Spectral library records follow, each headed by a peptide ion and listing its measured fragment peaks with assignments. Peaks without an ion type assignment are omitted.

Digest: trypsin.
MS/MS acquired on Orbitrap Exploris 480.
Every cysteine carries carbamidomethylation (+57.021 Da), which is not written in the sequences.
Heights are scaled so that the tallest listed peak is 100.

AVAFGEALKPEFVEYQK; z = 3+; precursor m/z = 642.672
120.08 54 imm. F
129.10 49 y1-H2O
136.08 48 imm. Y
143.12 68 a2
147.11 17 y1
171.11 48 b2
242.15 19 b3
249.12 16 internal EF-CO
258.11 17 internal GEA
277.12 14 internal EF
567.28 10 y4
1039.51 100 y8
1167.61 29 y9
1351.73 12 y11
1684.86 24 y14
1755.90 40 y15
Confidence: confident, 99%